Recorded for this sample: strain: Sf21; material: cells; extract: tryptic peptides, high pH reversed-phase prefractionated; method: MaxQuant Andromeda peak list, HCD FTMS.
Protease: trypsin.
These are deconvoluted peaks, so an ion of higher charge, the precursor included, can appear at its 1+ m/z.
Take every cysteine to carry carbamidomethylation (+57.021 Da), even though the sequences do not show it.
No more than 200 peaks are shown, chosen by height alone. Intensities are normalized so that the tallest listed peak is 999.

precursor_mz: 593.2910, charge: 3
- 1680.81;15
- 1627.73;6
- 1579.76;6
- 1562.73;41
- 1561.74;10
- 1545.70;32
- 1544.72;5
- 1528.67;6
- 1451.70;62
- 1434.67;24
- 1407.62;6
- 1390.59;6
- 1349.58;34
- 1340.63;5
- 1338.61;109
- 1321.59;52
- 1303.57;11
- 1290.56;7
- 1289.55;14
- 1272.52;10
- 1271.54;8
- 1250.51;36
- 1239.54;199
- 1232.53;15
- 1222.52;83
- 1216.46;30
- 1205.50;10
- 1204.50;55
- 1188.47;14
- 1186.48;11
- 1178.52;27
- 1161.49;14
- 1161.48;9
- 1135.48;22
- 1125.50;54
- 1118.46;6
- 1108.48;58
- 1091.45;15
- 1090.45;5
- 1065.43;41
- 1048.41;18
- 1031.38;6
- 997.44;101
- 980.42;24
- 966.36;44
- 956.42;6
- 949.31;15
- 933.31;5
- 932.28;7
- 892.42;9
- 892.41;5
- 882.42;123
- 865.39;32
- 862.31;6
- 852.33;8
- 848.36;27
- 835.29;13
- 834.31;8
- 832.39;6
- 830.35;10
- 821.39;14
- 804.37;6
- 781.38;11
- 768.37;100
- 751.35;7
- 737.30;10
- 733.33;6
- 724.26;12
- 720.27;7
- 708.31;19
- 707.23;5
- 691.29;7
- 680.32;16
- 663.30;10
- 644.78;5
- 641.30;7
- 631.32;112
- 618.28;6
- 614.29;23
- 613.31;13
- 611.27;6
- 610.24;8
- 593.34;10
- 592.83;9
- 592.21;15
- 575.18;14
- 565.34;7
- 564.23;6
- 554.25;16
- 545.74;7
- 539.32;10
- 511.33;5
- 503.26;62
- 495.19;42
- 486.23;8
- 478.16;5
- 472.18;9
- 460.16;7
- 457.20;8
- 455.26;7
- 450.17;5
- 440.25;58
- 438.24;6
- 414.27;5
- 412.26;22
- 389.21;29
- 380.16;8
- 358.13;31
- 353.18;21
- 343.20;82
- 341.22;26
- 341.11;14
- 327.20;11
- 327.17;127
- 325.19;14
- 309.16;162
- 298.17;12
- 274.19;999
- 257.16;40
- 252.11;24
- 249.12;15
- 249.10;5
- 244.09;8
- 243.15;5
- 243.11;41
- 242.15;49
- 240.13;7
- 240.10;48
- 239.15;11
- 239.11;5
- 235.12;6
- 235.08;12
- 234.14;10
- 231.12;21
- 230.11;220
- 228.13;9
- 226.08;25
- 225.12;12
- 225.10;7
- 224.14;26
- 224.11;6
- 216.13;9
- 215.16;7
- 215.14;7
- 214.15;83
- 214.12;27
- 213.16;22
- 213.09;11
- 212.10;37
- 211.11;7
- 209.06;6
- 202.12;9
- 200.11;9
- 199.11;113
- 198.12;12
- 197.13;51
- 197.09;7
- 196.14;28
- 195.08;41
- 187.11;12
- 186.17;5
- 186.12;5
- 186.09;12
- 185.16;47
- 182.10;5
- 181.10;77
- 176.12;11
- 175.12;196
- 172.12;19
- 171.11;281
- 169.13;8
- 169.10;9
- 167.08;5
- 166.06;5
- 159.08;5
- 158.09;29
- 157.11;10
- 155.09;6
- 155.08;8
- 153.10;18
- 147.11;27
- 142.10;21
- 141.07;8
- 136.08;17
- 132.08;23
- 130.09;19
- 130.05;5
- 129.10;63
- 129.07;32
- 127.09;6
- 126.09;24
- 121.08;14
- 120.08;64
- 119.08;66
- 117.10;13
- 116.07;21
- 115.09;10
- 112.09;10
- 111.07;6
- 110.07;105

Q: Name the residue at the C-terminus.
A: R, arginine.

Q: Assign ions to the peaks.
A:
110.07: Imm-H
111.07: Imm-H isotope
112.09: Imm-R-NH3
157.11: y1-H2O
158.09: y1-NH3
171.11: a2
172.12: a2 isotope
175.12: y1
176.12: y1 isotope
181.10: b2-H2O
182.10: b2-H2O isotope
185.16: int LV-CO
186.12: int VN-CO
186.17: int LV-CO isotope
199.11: b2
200.11: b2 isotope
202.12: int TQ-CO
212.10: int TQ-H2O
213.16: int LV
214.12: int VN
214.15: int QL-CO
215.16: int QL-CO isotope
224.11: int NH-CO
230.11: int TQ
231.12: int TQ isotope
242.15: int QL
243.11: int NQ
243.15: int QL isotope
244.09: int QD
252.11: int NH
257.16: y2-NH3
274.19: y2
309.16: b3-H2O
325.19: int TQL-H2O
327.17: b3
327.20: int LVN
341.22: int QLV
343.20: int TQL
358.13: int NQD
380.16: int NHQ
389.21: y3
412.26: a4
440.25: b4
457.20: int VNQD
472.18: int NQDN
486.23: y4-NH3
495.19: int QDNH
503.26: y4
511.33: a5
539.32: b5
554.25: y9-H2O++
611.27: y10-H2O++
613.31: y5-H2O
614.29: y5-NH3
631.32: y5
751.35: y6-NH3
768.37: y6
781.38: y13-H2O++
832.39: y14-NH3++
865.39: y7-NH3
882.42: y7
980.42: y8-NH3
997.44: y8
1108.48: y9-NH3
1125.50: y9
1222.52: y10-NH3
1239.54: y10
1321.59: y11-NH3
1338.61: y11
1434.67: y12-NH3
1451.70: y12
1561.74: y13-H2O
1562.73: y13-NH3
1579.76: y13
1680.81: y14

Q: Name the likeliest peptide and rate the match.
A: PTQLVNQDNHQNDVR 0.99

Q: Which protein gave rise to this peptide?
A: SFRICE_033736 (SFRICE_033736, A0A2H1W967, Spodoptera frugiperda), residues 2 to 16; the same sequence is also encoded elsewhere (other genes: 1).

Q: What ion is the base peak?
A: m/z 274.19, ion y2, the last 2 residues (VR), charge 1+.